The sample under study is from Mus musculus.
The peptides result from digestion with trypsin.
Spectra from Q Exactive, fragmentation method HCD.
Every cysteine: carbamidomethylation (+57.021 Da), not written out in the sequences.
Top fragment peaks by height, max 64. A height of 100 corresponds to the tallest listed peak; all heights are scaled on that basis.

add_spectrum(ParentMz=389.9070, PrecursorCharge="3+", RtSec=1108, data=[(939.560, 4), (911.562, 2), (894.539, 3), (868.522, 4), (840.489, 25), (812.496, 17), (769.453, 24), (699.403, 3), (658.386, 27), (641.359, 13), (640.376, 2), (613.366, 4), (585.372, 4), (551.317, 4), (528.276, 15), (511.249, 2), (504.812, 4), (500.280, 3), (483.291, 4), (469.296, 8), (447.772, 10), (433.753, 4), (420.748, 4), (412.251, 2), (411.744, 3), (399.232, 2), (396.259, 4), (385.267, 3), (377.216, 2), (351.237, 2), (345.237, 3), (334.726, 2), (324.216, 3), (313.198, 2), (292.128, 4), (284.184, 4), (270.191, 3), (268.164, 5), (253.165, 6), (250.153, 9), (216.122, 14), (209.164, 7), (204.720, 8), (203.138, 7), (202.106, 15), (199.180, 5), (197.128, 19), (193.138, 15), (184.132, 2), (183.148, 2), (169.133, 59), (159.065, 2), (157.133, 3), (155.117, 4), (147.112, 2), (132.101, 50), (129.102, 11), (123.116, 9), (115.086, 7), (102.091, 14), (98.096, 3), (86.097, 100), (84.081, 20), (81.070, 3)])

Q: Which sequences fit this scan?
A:
  LREELKPVAL (confident, 99%)

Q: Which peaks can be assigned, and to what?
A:
132.101	y1 +L
203.138	y2 +A
270.191	b2 +LR
399.232	b3 +E
528.276	b4 +E
641.359	b5 +L
769.453	b6 +K
433.753	b7++ +P
483.291	b8++ +V
253.165	b2-NH3
511.249	b4-NH3
500.280	a4
613.366	a5
268.164	PVA internal
396.259	KPVA internal
84.081	imm(K-NH3)
86.097	imm(L/I)

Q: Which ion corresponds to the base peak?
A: What appears at m/z 86.097 is imm(L/I), namely the immonium ion of leucine or isoleucine.

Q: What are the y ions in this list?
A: y1 and y2.

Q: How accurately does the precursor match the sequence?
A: The computed m/z is 389.9080; the error is therefore -2.7 ppm.